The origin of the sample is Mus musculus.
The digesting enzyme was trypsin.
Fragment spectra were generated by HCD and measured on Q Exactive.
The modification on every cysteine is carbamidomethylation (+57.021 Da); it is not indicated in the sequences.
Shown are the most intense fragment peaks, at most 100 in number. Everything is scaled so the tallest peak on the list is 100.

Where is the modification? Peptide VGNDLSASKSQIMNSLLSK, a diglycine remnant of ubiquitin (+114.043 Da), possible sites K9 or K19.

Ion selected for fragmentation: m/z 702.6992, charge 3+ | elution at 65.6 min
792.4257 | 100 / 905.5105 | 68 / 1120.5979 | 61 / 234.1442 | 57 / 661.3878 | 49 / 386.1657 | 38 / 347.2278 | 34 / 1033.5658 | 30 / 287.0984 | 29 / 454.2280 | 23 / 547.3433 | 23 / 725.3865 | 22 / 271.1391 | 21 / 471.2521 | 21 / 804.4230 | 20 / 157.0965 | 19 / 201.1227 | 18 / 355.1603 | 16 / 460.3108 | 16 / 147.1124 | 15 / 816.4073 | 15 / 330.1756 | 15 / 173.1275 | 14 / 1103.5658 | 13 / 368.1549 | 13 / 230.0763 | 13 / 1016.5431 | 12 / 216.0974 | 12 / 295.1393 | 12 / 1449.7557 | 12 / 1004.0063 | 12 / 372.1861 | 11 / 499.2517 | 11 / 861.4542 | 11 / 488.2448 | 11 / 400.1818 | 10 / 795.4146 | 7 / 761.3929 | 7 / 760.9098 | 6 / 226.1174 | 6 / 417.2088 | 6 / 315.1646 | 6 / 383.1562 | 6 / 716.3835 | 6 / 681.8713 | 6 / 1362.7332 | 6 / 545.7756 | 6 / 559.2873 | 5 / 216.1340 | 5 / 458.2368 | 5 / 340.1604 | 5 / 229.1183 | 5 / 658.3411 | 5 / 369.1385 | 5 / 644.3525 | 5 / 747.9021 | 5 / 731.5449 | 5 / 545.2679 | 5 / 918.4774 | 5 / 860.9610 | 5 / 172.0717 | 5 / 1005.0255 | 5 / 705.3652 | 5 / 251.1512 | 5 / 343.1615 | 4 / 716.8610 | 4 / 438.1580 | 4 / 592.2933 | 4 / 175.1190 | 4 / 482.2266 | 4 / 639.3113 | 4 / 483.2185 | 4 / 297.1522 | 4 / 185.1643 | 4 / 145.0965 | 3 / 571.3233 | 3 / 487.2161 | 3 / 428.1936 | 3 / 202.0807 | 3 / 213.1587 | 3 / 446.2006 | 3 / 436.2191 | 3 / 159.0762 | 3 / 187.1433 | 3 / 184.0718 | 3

The modification resides on K9; written in full, VGNDLSASK[GG]SQIMNSLLSK. K9 accounts for y7 at 792.4257, y8 at 905.5105 and y10 at 1120.5979, which K19 cannot do.

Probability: 99%
Marked peaks: y1 = 147.1124 | b2 = 157.0965 | int SA = 159.0762 | int GN = 172.0717 | int LS-28 = 173.1275 | int NS-18 = 184.0718 | int LS = 201.1227 | int NS = 202.0807 | int SQ = 216.0974 | y2-18 = 216.1340 | int DL = 229.1183 | int ND = 230.0763 | y2 = 234.1442 | b3 = 271.1391 | int GND = 287.0984 | int NSL-18 = 297.1522 | int NSL = 315.1646 | int SK[GG] = 330.1756 | int NDL = 343.1615 | y3 = 347.2278 | b4-18 = 368.1549 | b4-17 = 369.1385 | b4 = 386.1657 | int GNDL = 400.1818 | int SK[GG]S = 417.2088 | int K[GG]SQ = 458.2368 | y4 = 460.3108 | a5 = 471.2521 | b5-17 = 482.2266 | int SASK[GG] = 488.2448 | b5 = 499.2517 | int SK[GG]SQ = 545.2679 | y5 = 547.3433 | b7-18 = 639.3113 | y6-17 = 644.3525 | y6 = 661.3878 | y11(2+) = 681.8713 | y12-18(2+) = 716.3835 | y12(2+) = 725.3865 | y13(2+) = 760.9098 | y7 = 792.4257 | y14-18(2+) = 795.4146 | y14(2+) = 804.4230 | y15(2+) = 860.9610 | y8 = 905.5105 | y16(2+) = 918.4774 | y18(2+) = 1004.0063 | y9-17 = 1016.5431 | y9 = 1033.5658 | y10-17 = 1103.5658 | y10 = 1120.5979 | y11 = 1362.7332 | y12 = 1449.7557